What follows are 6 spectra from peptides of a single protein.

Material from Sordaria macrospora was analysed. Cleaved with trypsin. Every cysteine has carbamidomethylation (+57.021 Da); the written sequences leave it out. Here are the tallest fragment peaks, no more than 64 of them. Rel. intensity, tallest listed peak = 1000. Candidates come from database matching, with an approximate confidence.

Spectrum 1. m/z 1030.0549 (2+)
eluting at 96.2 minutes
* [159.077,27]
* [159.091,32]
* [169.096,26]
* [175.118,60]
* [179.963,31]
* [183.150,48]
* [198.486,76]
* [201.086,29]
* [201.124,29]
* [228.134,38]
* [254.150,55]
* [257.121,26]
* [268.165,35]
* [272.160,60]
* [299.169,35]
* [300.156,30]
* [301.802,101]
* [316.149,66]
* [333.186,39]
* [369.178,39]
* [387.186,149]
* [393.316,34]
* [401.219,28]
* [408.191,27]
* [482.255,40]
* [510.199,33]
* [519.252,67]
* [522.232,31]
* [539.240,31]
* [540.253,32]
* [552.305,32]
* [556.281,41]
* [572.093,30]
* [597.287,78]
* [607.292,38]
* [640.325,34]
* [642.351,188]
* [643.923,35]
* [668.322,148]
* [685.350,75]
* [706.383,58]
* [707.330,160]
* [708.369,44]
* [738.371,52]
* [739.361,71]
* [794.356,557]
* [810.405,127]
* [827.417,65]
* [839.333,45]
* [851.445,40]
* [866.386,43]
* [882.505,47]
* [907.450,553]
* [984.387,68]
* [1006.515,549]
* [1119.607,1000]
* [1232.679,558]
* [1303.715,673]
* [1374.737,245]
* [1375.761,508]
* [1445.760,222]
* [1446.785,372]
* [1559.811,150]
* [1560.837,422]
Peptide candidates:
1) ASLDLNAAAILVLSTSGESAR [99%]
Interpreted peaks: 175.118: y1 +R, 333.186: y3 +SA, 519.252: y5 +GE, 707.330: y7 +TS, 794.356: y8 +S, 907.450: y9 +L, 1006.515: y10 +V, 1119.607: y11 +L, 1232.679: y12 +I, 1303.715: y13 +A, 1374.737: y14 +A, 1559.811: y16 +NA, 159.077: b2 +AS, 272.160: b3 +L, 387.186: b4 +D, 685.350: b7 +LNA, 827.417: b9 +AA, 254.150: b3-H2O, 369.178: b4-H2O, 482.255: b5-H2O, 597.287: b6-NH3, 668.322: b7-NH3, 738.371: b8-H2O, 739.361: b8-NH3, 810.405: b9-NH3, 201.124: internal SL, 228.134: internal LN, 257.121: internal NAA, 299.169: internal LNA, 316.149: internal SLD

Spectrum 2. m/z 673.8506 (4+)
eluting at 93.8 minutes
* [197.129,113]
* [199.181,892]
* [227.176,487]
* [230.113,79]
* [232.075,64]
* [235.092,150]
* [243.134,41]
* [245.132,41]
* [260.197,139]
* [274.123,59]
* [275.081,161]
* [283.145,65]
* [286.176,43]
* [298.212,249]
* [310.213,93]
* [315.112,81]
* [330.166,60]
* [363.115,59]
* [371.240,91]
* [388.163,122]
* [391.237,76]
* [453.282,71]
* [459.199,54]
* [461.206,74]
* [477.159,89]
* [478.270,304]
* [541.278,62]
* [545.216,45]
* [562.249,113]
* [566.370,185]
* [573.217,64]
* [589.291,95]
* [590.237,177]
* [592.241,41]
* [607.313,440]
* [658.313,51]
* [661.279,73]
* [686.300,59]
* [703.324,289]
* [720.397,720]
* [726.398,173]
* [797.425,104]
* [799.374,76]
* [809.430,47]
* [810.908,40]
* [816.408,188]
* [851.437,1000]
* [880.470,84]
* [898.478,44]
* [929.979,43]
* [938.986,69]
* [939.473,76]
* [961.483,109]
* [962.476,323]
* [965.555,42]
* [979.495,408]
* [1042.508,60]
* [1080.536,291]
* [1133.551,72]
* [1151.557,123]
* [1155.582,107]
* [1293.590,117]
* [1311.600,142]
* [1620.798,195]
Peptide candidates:
1) IIAMCNIAGKPVICATQMLESMIK [99%]
Interpreted peaks: 260.197: y2 +IK, 391.237: y3 +M, 478.270: y4 +S, 607.313: y5 +E, 720.397: y6 +L, 851.437: y7 +M, 979.495: y8 +Q, 1080.536: y9 +T, 1311.600: y11 +CA, 1620.798: y14 +PVI, 810.908: y14^2+, 938.986: y17^2+ +AGK, 227.176: b2 +II, 298.212: b3 +A, 589.291: b5 +MC, 703.324: b6 +N, 816.408: b7 +I, 961.483: y8-H2O, 962.476: y8-NH3, 1133.551: y10-H2O, 1293.590: y11-H2O, 929.979: y17-H2O^2+, 686.300: b6-NH3, 799.374: b7-NH3, 199.181: a2, 197.129: internal PV, 230.113: internal TQ, 232.075: internal CA, 243.134: internal LE, 245.132: internal ML, 274.123: internal IC, 275.081: internal CN, 310.213: internal PVI, 330.166: internal LES, 363.115: internal AMC, 388.163: internal CNI, 459.199: internal CNIA, 461.206: internal MLES, 477.159: internal AMCN, 541.278: internal PVICA

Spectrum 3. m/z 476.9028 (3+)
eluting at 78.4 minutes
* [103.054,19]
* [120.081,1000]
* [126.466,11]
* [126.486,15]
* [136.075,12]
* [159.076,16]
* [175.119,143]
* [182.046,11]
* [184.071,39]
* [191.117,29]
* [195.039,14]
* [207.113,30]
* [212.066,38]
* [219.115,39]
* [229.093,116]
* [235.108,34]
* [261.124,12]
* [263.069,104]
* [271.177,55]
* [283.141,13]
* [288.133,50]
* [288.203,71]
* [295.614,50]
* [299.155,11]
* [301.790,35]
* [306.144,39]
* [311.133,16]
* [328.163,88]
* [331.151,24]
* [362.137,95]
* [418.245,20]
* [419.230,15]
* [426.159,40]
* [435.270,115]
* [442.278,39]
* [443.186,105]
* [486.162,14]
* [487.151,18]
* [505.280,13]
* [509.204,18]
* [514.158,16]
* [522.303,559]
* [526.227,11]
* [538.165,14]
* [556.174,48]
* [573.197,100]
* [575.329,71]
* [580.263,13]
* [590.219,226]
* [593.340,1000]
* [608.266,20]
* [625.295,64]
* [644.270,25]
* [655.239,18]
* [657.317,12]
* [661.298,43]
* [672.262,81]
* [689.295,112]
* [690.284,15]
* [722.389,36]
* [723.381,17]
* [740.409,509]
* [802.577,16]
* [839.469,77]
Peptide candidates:
1) NNVDM(+15.99)VFASFIR [99%]
Interpreted peaks: 175.119: y1 +R, 288.203: y2 +I, 435.270: y3 +F, 522.303: y4 +S, 593.340: y5 +A, 740.409: y6 +F, 839.469: y7 +V, 229.093: b2 +NN, 328.163: b3 +V, 443.186: b4 +D, 590.219: b5 +M(+15.99), 689.295: b6 +V, 271.177: y2-NH3, 418.245: y3-NH3, 505.280: y4-NH3, 575.329: y5-H2O, 722.389: y6-H2O, 723.381: y6-NH3, 212.066: b2-NH3, 311.133: b3-NH3, 426.159: b4-NH3, 526.227: b5-CH4SO, 573.197: b5-NH3, 625.295: b6-CH4SO, 672.262: b6-NH3, 661.298: a6, 159.076: internal AS, 191.117: internal FA-CO, 207.113: internal SF-CO, 219.115: internal FA, 235.108: internal SF, 263.069: internal DM(+15.99), 288.133: internal FAS-H2O, 306.144: internal FAS, 362.137: internal VDM(+15.99), 419.230: internal ASFI, 509.204: internal DM(+15.99)VF, 120.081: imm(F)

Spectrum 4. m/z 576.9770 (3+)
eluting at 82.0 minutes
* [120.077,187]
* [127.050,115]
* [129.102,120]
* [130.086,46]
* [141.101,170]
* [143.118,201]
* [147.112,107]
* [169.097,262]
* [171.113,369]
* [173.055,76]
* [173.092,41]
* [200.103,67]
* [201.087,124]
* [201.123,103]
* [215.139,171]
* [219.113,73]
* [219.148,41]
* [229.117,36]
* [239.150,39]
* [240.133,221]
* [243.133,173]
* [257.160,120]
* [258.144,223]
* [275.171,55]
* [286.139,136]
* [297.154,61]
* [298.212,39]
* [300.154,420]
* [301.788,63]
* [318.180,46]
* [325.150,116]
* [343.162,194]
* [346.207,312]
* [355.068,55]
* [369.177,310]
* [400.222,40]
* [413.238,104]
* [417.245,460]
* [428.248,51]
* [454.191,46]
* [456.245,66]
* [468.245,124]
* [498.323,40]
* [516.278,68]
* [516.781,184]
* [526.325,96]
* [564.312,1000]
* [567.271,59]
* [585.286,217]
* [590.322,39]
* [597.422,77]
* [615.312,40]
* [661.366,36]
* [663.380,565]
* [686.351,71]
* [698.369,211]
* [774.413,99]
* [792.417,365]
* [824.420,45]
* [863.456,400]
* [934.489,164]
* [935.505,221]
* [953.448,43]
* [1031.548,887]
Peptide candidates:
1) GDLGIEIPAAEVFAAQK [99%]
Interpreted peaks: 147.112: y1 +K, 275.171: y2 +Q, 346.207: y3 +A, 417.245: y4 +A, 564.312: y5 +F, 663.380: y6 +V, 792.417: y7 +E, 863.456: y8 +A, 934.489: y9 +A, 1031.548: y10 +P, 516.278: y10^2+, 173.055: b2 +GD, 286.139: b3 +L, 343.162: b4 +G, 456.245: b5 +I, 585.286: b6 +E, 698.369: b7 +I, 129.102: y1-H2O, 130.086: y1-NH3, 257.160: y2-H2O, 400.222: y4-NH3, 774.413: y7-H2O, 325.150: b4-H2O, 567.271: b6-H2O, 258.144: a3, 428.248: a5, 141.101: internal PA-CO, 143.118: internal LG-CO, 169.097: internal PA, 171.113: internal LG, 173.092: internal AE-CO, 200.103: internal AQ, 201.087: internal AE, 201.123: internal DL-CO, 215.139: internal IE-CO, 219.113: internal FA, 229.117: internal DL, 240.133: internal PAA, 243.133: internal IE, 300.154: internal GIE, 318.180: internal VFA, 369.177: internal PAAE, 413.238: internal LGIE, 468.245: internal PAAEV, 615.312: internal PAAEVF

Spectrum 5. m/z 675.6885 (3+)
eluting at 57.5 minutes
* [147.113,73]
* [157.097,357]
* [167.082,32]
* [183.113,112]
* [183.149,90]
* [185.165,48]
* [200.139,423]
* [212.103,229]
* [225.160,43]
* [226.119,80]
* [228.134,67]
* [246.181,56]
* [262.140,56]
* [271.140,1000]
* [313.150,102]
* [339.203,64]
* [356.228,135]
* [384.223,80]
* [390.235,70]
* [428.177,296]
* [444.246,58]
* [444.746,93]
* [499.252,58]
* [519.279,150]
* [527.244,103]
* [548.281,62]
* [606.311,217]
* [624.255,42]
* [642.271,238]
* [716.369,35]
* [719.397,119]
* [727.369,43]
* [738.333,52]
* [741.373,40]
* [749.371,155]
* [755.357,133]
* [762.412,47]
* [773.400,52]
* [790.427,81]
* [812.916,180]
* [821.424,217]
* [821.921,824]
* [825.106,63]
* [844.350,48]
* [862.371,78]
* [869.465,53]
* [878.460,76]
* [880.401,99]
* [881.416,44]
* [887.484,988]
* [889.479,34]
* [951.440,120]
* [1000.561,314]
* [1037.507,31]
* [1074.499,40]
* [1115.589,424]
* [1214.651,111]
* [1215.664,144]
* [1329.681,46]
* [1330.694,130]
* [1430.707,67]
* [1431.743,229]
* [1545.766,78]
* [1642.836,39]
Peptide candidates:
1) GVNLPNTDVDLPALSEKDK [99%]
Interpreted peaks: 147.113: y1 +K, 262.140: y2 +D, 390.235: y3 +K, 519.279: y4 +E, 606.311: y5 +S, 719.397: y6 +L, 790.427: y7 +A, 887.484: y8 +P, 444.246: y8^2+, 1000.561: y9 +L, 1115.589: y10 +D, 1214.651: y11 +V, 1329.681: y12 +D, 821.424: y15^2+ +PNT, 157.097: b2 +GV, 271.140: b3 +N, 384.223: b4 +L, 773.400: y7-NH3, 869.465: y8-H2O, 812.916: y15-NH3^2+, 356.228: a4, 200.139: internal NL-CO, 212.103: internal PN, 228.134: internal NL, 313.150: internal PNT, 428.177: internal PNTD, 527.244: internal PNTDV, 642.271: internal PNTDVD, 1215.664: y11 isotope

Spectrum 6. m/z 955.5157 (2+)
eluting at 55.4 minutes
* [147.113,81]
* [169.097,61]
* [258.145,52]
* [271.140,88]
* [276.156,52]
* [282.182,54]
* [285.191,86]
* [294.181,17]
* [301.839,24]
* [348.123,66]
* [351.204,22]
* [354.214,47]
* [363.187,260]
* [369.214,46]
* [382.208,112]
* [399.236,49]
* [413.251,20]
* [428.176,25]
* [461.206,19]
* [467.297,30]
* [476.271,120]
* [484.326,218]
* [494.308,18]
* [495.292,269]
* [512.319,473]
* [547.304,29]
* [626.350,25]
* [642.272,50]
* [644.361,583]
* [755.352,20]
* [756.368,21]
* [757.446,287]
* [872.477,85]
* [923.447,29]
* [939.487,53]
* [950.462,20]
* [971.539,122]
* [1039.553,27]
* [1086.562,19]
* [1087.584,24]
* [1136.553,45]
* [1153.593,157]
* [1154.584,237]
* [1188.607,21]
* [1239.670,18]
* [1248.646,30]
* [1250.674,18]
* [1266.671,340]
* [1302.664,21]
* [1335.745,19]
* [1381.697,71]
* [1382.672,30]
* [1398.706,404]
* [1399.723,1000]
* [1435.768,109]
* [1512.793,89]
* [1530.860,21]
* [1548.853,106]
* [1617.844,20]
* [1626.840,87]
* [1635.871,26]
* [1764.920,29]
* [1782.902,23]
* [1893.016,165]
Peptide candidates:
1) KGVNLPNTDVDLPALSEK [99%]
Interpreted peaks: 147.113: y1 +K, 276.156: y2 +E, 363.187: y3 +S, 476.271: y4 +L, 547.304: y5 +A, 644.361: y6 +P, 757.446: y7 +L, 872.477: y8 +D, 971.539: y9 +V, 1086.562: y10 +D, 1398.706: y13 +PNT, 285.191: b3 +KGV, 399.236: b4 +N, 512.319: b5 +L, 939.487: b9, 1153.593: b11 +VD, 1266.671: b12 +L, 258.145: y2-H2O, 626.350: y6-H2O, 1381.697: y13-NH3, 1764.920: y17-NH3, 169.097: b2-NH3, 382.208: b4-NH3, 494.308: b5-H2O, 495.292: b5-NH3, 1136.553: b11-NH3, 1248.646: b12-H2O, 1617.844: b16-NH3, 484.326: a5, 271.140: internal GVN, 282.182: internal LPA, 369.214: internal PALS, 428.176: internal PNTD, 642.272: internal PNTDVD

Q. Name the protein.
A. Pyruvate kinase (SMACR_04927, A0A8S8ZME6).

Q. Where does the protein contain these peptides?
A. KGVNLPNTDVDLPALSEK (190-207), GVNLPNTDVDLPALSEKDK (191-209), NNVDMVFASFIR (218-229), GDLGIEIPAAEVFAAQK (278-294), IIAMCNIAGKPVICATQMLESMIK (296-319), ASLDLNAAAILVLSTSGESAR (402-422).

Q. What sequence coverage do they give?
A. The peptides cover 94 of the 527 residues, i.e. 18%.